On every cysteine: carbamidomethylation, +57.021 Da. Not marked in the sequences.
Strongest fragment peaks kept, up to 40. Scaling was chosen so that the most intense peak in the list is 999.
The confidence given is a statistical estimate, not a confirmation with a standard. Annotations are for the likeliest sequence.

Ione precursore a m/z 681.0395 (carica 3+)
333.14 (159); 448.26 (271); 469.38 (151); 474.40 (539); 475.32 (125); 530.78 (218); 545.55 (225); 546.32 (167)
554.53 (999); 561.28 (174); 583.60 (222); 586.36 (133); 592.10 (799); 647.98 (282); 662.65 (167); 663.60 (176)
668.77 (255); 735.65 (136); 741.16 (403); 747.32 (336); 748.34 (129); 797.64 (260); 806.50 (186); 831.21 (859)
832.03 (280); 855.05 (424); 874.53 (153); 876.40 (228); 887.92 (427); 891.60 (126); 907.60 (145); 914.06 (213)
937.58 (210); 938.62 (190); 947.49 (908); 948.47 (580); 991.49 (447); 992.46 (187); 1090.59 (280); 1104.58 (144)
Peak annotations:
y2	333.14
y3	448.26
b9++	469.38
y4	561.28
b11++	583.60
b12++	647.98
b7	735.65
b14++	741.16
y6	747.32
y6 isotope	748.34
b15++	797.64
b8	806.50
b16++	855.05
y7	876.40
y16++	907.60
b9	937.58
y8	991.49
y8 isotope	992.46
y9	1104.58
Peptide call: VKPLAILAMIDEGELDWK
Certainty: very high
Competing matches: none close
Mods: none
Monoisotopic mass: 2040.0965 Da
Bond coverage: 10 of 17
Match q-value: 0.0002
Species: Ceratopteris richardii
Neutral mass: 2040.097 Da

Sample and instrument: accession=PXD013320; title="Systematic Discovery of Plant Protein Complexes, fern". Sample organism: Ceratopteris richardii. Sample conditions: run type: fraction series; material: frond extract; extract: native extract, size exclusion chromatography. Proteolysis was carried out with trypsin. Data acquired on Orbitrap Fusion. The fragment scans are low resolution (about ±0.5 m/z).